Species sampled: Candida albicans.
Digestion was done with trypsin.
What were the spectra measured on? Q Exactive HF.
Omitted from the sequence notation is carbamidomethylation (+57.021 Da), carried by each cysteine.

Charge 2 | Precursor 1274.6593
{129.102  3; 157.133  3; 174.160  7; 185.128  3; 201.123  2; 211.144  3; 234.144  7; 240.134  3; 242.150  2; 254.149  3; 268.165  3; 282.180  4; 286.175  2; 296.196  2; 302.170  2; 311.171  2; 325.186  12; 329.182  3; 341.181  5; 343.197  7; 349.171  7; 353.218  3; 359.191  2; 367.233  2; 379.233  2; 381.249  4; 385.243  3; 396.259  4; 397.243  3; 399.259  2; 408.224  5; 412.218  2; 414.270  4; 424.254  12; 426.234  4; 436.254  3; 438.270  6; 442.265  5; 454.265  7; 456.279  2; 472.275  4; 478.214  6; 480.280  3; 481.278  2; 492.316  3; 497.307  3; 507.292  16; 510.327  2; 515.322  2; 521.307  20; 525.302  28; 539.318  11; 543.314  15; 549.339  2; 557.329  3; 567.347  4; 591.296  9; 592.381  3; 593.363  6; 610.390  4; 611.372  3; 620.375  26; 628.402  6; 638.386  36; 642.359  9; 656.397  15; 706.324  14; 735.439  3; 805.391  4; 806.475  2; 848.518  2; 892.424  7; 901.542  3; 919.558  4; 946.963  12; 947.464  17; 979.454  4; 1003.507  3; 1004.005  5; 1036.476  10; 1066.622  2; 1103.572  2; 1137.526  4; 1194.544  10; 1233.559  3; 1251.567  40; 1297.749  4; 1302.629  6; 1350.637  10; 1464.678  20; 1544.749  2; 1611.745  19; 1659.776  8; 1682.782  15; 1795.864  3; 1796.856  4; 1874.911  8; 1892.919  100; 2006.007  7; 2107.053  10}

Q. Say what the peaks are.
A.
  1892.919 y19
  1251.567 y13
  638.386 b7-H2O
  525.302 b6-H2O
  1464.678 y15
  1611.745 y16
  947.464 y19^2 M+1
  1682.782 y17
  543.314 b6
  656.397 b7
  706.324 y6
  946.963 y19^2
  424.254 b5-H2O
  325.186 b4-H2O
  2107.053 y21
  1194.544 y12
  1350.637 y14
  1036.476 y10
  591.296 y5
  642.359 internal-PLAFNV
  1874.911 y19-H2O
  234.144 y2
  343.197 b4
  2006.007 y20
  349.171 y3
  892.424 y8
  478.214 y4
  628.402 a7
  1004.005 y20^2 M+1
  442.265 b5
  1137.526 y11
  919.558 b10-H2O
  979.454 y9
  1297.749 b13
  282.180 internal-PLA
  1796.856 y18 M+1
  414.270 a5
  805.391 y7
  1003.507 y20^2
  735.439 b8-H2O
  129.102 y1-H2O
  1795.864 y18
  1233.559 y13-H2O
  185.128 b2
  157.133 a2
  211.144 internal-LP
  848.518 b9-H2O
  242.150 b3
  515.322 a6
  201.123 internal-TV
  359.191 internal-GTVT
  1066.622 b11-H2O
  1103.572 y22^2
  302.170 internal-TVT

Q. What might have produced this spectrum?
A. ALGTVTLPLAFNVGGTGSSVDLEDSK (prob. 0.99)